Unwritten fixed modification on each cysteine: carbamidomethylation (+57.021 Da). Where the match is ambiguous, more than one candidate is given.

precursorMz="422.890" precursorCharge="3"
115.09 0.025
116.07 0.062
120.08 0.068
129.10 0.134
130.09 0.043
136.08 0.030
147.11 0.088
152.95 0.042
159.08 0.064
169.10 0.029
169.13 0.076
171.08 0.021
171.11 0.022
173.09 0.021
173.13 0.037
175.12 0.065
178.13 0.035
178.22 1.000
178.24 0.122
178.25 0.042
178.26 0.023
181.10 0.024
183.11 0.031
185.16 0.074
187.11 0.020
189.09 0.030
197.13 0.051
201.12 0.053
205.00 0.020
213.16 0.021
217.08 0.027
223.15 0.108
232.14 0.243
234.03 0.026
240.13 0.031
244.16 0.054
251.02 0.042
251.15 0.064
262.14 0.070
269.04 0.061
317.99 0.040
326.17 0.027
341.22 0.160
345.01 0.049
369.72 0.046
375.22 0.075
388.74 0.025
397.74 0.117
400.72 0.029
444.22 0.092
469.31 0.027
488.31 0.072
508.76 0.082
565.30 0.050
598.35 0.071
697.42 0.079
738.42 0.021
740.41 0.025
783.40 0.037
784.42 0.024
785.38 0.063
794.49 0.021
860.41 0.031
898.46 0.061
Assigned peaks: 175.12 = y1 +R; 232.14 = y2 +G; 444.22 = y4 +PD; 400.72 = y7^2 +SLR; 508.76 = y9^2 +SE; 565.30 = y10^2 +L; 251.15 = b2 +HL; 223.15 = a2
Call: HLSESLRPDGR (prob. 0.99)
Mods: none
Formula: C52H87N19O18
Monoisotopic mass: 1265.6476 Da
Share of listed intensity explained: 17%
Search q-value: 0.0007
Residues the ladder does not order: S3-E4, S5-R7, P8-D9

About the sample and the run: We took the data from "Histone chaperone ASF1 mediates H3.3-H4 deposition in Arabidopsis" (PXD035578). The origin of the sample is Arabidopsis thaliana. Sample details: strain: Col-0; method: IP-MS, 140 min gradient, Orbitrap. Proteins were cut into peptides with trypsin. Ions fragmented via HCD.